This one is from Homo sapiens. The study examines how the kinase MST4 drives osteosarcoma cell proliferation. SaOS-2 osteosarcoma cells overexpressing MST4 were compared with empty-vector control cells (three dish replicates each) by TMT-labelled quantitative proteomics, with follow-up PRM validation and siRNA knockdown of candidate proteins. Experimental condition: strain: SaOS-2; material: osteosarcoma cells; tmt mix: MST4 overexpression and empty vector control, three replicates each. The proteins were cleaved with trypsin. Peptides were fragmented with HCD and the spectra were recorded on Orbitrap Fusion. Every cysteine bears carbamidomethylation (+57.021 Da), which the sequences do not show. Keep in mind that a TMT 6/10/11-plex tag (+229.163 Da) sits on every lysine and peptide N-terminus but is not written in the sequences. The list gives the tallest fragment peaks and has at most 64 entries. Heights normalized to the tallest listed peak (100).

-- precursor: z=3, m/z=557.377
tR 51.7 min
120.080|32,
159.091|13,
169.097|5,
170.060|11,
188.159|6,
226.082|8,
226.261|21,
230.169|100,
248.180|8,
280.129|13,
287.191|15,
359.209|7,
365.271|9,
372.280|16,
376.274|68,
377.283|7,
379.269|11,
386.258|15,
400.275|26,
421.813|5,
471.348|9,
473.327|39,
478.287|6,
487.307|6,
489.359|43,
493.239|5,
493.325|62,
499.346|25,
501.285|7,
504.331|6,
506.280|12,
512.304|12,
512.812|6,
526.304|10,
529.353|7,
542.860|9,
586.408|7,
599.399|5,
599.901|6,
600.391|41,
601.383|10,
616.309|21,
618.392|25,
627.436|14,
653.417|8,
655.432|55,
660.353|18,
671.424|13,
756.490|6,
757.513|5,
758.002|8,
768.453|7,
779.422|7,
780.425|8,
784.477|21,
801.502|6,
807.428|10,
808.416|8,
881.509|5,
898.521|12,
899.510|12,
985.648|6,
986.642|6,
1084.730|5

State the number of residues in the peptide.
9 residues long.

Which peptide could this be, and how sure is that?
- KGLLDVLPK: 98%

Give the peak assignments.
* 230.169 = tag ion
* 376.274 = y1+
* 379.269 = b3++
* 473.327 = y2+
* 493.325 = b5++
* 542.860 = b6++
* 586.408 = y3+
* 599.399 = b7++
* 599.901 = b7++ M+1
* 985.648 = b5+

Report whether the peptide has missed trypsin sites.
Missed cleavage count: 1; located after K1.